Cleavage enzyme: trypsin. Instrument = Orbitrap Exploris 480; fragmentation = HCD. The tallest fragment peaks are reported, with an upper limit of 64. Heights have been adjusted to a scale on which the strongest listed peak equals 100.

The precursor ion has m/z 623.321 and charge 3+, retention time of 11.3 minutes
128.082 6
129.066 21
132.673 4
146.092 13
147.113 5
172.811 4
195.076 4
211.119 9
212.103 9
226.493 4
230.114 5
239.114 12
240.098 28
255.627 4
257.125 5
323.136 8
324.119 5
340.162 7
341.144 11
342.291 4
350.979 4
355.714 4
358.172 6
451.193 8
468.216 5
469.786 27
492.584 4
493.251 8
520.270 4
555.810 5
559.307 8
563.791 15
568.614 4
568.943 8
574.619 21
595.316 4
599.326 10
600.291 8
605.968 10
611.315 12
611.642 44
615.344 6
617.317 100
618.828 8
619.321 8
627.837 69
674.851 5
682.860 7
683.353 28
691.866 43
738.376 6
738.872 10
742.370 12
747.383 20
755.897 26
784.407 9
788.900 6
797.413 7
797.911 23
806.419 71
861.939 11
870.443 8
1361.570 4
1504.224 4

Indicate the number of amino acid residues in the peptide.
16 residues.

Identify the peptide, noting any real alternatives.
1. QQTQQGSGDRHQTRIK	high, 99%

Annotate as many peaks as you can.
147.113 y1
469.786 y7 2+
555.810 y9 2+
599.326 y10 2+
627.837 y11 2+
691.866 y12 2+
755.897 y13 2+
806.419 y14 2+
870.443 y15 2+
257.125 b2
358.172 b3
618.828 y11-H2O 2+
619.321 y11-NH3 2+
682.860 y12-H2O 2+
683.353 y12-NH3 2+
747.383 y13-NH3 2+
797.413 y14-H2O 2+
797.911 y14-NH3 2+
861.939 y15-NH3 2+
239.114 b2-H2O
240.098 b2-NH3
340.162 b3-H2O
341.144 b3-NH3
468.216 b4-H2O
617.317 parent-H2O 3+
212.103 int. QT-H2O
230.114 int. QT

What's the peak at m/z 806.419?
Ion y14 2+ is the peak at m/z 806.419: the last 14 residues (TQQGSGDRHQTRIK), charge 2+.

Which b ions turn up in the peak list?
b2 and b3.

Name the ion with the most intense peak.
At m/z 617.317: parent-H2O 3+, corresponding to the whole peptide after loss of water.